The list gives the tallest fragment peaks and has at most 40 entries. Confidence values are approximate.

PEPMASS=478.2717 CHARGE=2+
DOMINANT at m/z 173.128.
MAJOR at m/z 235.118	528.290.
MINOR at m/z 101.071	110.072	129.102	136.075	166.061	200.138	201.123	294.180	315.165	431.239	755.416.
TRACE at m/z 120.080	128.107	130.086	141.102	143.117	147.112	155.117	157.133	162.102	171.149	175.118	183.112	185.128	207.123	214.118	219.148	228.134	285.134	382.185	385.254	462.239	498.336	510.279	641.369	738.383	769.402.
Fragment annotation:
y1	147.112
y2	294.180
y3	431.239
y4	528.290
y5	641.369
y6	755.416
b2	201.123
b3	315.165
y1-H2O	129.102
y1-NH3	130.086
y4-H2O	510.279
b2-H2O	183.112
a2	173.128
int NI-CO	200.138
int PH-CO	207.123
int VN	214.118
int NI	228.134
int PH	235.118
int HF	285.134
int PHF	382.185
H immonium	110.072
F immonium	120.080
Best match: TVNIPHFK (prob. 0.99)
Formula: C45H70N12O11
Calculated mass: 954.5287 Da
Mass error: +0.2 ppm
Share of listed intensity explained: 83%
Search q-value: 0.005
Source protein: Zinc finger-containing protein (DASC09_015550, A0AAV5QIB5)

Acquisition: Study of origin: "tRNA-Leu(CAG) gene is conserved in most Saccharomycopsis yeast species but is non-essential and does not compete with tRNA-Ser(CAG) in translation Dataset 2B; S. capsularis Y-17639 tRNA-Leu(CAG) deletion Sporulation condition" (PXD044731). The material is from Saccharomycopsis capsularis. Sample details: strain: NRRL Y-17639; genotype: tRNA-Leu(CAG) deletion; material: cells; treatment: sporulation condition; medium: YM agar; time: 24 days at 25 °C. The proteins were cleaved with trypsin. Tandem mass spectra were obtained on Q Exactive. Fragment peaks have been charge-reduced to 1+ wherever their charge could be determined.